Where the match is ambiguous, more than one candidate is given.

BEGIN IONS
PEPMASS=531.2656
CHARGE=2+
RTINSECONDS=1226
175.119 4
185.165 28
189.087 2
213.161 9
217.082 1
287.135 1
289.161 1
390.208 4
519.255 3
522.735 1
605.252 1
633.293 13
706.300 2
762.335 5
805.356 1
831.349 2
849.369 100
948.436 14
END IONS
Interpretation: IVSENETNR
Estimated confidence: very high
Molecular formula: C42H72N14O18 | Precursor error: +1.6 ppm | Bonds covered: 8 of 8 | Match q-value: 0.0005 | Residues whose order the peaks leave open: none
Fragment assignments:
175.119,y1
185.165,a2
189.087,int. SE-CO
213.161,b2
217.082,int. SE
289.161,y2
390.208,y3
519.255,y4
633.293,y5
762.335,y6
849.369,y7
948.436,y8

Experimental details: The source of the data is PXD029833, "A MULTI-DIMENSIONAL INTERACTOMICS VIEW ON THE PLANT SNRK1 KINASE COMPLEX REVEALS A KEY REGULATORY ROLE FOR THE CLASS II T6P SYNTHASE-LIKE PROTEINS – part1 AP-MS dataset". The analysed material came from Arabidopsis thaliana. The proteins were cleaved with trypsin.